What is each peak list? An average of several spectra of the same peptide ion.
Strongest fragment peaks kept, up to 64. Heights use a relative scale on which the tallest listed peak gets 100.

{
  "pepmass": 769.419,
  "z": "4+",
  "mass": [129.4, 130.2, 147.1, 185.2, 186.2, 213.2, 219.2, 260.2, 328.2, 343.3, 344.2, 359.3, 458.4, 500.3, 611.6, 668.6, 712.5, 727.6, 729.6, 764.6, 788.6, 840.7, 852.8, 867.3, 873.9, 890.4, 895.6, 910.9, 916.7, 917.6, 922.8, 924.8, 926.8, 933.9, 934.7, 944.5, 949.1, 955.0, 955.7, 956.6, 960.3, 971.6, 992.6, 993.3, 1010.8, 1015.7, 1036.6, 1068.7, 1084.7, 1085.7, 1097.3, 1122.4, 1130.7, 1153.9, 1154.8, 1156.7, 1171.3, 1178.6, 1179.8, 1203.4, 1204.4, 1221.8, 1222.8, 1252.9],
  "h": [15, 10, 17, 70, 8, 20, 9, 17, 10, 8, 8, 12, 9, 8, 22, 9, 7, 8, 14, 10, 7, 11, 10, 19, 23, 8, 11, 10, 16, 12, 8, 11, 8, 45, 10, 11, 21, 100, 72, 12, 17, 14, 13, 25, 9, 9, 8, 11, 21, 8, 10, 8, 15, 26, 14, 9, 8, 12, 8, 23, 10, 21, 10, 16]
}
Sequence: VLDEVRPSLM(+15.99)ADGGNVALHEIDGLVVVLK - confident, 99%
Formula: C135H228N36O43S
Monoisotopic mass: 3073.6482 Da
Explained intensity: 51%
Bond coverage: 15 of 28
Stretches of unproven order: V1-L2, E4-R6, P7-M10, G13-L18, I21-D22, L24-V25
Peak labels: y1 = 147.1, a2 = 185.2, b2 = 213.2, y2 = 260.2, b3 = 328.2, y3 = 359.3, y4 = 458.4, y11^2+ = 611.6, b6 = 712.5, y7 = 727.6, y23^3+ = 788.6, y17^2+ = 867.3, y18^2+ = 924.8, y27^3+ = 955.0, y9 = 955.7, y9 isotope = 956.6, y19^2+ = 960.3, b9-NH3 or y28^3+ = 992.6, y10 = 1084.7, y10 isotope = 1085.7, b10 = 1156.7, b23^2+ = 1203.4, y11 = 1221.8, y11 isotope = 1222.8

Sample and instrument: In terms of species, the sample is from Zea mays. The peptide ions were fragmented by HCD. Fragment tolerance: 0.5 m/z.